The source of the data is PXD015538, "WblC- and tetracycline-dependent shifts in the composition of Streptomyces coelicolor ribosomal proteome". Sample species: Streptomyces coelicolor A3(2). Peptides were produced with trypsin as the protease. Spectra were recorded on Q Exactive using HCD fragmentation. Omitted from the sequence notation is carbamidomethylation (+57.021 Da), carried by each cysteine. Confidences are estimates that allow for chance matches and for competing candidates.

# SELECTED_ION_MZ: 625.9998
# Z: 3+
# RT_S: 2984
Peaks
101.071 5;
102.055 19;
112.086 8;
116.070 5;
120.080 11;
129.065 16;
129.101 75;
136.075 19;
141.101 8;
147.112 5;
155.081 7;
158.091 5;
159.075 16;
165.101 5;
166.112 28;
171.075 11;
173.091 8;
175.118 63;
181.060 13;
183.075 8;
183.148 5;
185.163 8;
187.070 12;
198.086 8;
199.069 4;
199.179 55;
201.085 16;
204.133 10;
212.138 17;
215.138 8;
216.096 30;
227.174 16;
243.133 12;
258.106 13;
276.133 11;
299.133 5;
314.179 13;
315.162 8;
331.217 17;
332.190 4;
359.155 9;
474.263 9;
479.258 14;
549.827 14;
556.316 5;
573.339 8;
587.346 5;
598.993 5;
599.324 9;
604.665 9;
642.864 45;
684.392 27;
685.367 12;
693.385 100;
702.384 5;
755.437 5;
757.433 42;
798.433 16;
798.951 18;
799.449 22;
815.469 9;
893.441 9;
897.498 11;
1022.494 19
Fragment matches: 175.12 y1 | 331.22 y2 | 166.11 y2++ | 573.34 y4 | 702.38 y5 | 815.47 y6 | 549.83 y9++ | 642.86 y11++ | 693.39 y12++ | 757.43 y13++ | 216.10 b2 | 158.09 y1-NH3 | 556.32 y4-NH3 | 798.43 y6-NH3 | 897.50 y7-NH3 | 198.09 b2-H2O | 199.07 b2-NH3 | 299.13 b3-CH4SO | 604.67 prec-CH4SO+++ | 159.08 int. TG | 173.09 int. EA-CO | 183.08 int. EA-H2O | 187.07 int. GE | 201.09 int. EA | 215.14 int. IE-CO | 243.13 int. IE | 258.11 int. GEA | 276.13 int. M[Oxidation]K | 359.16 int. TGEA | 102.06 imm(E) | 112.09 imm(R-NH3)
Putative IDs:
* TNM[Oxidation]KTGEALVIELERR, 99%
Elemental formula: C78H138N24O27S; Monoisotopic mass: 1874.9884 Da; Precursor error: -5.8 ppm; Share of listed intensity explained: 55%; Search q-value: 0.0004; Protein's organism: Streptomyces coelicolor